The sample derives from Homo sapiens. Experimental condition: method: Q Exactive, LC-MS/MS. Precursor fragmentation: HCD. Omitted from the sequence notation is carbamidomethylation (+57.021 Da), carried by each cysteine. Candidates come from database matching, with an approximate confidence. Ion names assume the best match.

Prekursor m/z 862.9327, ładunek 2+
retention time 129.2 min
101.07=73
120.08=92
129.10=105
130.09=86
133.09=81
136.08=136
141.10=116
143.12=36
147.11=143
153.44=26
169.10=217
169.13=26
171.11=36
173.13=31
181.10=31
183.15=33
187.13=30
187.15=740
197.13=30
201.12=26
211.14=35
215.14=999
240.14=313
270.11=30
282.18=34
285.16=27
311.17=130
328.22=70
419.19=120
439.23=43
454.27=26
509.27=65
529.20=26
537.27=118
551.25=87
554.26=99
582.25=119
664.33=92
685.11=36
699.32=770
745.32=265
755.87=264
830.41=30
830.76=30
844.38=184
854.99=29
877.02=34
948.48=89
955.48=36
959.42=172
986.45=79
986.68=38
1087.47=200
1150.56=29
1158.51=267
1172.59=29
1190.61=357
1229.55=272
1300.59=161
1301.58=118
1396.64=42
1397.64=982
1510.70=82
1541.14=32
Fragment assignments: 419.19 is y3 +RDE, 582.25 is y4 +Y, 745.32 is y5 +Y, 844.38 is y6 +V, 959.42 is y7 +D, 1087.47 is y8 +Q, 1158.51 is y9 +A, 1229.55 is y10 +A, 1300.59 is y11 +A, 1397.64 is y12 +P, 699.32 is y12++, 755.87 is y13++ +L, 215.14 is b2 +TI, 328.22 is b3 +L, 197.13 is b2-H2O, 187.15 is a2, 141.10 is int PA-CO, 169.10 is int PA, 183.15 is int LP-CO, 211.14 is int LP, 240.14 is int PAA, 282.18 is int LPA, 311.17 is int PAAA, 439.23 is int PAAAQ, 554.26 is int PAAAQD, 101.07 is imm(Q), 136.08 is imm(Y)
Match: TILPAAAQDVYYRDE
Reliability: very strong, 99%
Precursor mass error: +5.3 ppm
Cleavages seen: 11 of 14
From protein: Dolichyl-diphosphooligosaccharide--protein glycosyltransferase subunit 1 (RPN1, P04843)
Residues: 282-296
Protein's organism: Homo sapiens
Order not fixed by the main ion series: T1-I2, R13-E15